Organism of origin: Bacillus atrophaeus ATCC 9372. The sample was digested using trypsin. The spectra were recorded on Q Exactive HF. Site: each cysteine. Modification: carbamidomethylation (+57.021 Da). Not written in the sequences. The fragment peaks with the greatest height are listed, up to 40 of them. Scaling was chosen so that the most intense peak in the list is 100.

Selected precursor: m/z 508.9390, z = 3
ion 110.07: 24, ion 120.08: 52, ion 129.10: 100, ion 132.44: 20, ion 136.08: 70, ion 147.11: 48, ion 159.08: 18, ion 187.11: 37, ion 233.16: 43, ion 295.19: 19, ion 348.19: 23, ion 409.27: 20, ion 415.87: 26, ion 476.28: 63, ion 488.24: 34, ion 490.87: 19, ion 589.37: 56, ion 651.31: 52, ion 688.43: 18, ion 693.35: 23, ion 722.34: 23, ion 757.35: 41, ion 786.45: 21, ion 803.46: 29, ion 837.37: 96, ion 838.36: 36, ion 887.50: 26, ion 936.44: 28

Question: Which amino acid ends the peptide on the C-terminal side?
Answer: Lysine, i.e. K.

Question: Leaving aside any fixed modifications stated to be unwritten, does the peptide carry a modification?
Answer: Nope.

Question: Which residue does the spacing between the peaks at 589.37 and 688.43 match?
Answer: Gap: 99.06 | Match: valine (V) | Residue mass: 99.07

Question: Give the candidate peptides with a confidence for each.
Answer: TRETYADVIKNSK
Estimated confidence: almost certain, 99%

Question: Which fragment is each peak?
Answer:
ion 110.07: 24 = unassigned, ion 120.08: 52 = unassigned, ion 129.10: 100 = y1-H2O+, ion 132.44: 20 = unassigned, ion 136.08: 70 = immonium Y, ion 147.11: 48 = y1+, ion 159.08: 18 = unassigned, ion 187.11: 37 = unassigned, ion 233.16: 43 = unassigned, ion 295.19: 19 = y5++, ion 348.19: 23 = y3+, ion 409.27: 20 = unassigned, ion 415.87: 26 = unassigned, ion 476.28: 63 = y4+, ion 488.24: 34 = b4+, ion 490.87: 19 = unassigned, ion 589.37: 56 = y5+, ion 651.31: 52 = b5+, ion 688.43: 18 = y6+, ion 693.35: 23 = unassigned, ion 722.34: 23 = b6+, ion 757.35: 41 = unassigned, ion 786.45: 21 = unassigned, ion 803.46: 29 = y7+, ion 837.37: 96 = b7+, ion 838.36: 36 = unassigned, ion 887.50: 26 = unassigned, ion 936.44: 28 = b8+

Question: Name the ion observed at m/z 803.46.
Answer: m/z 803.46 is identified as y7+, representing the last 7 residues (DVIKNSK), charge 1+.

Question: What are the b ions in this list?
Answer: b4, b5, b6, b7 and b8.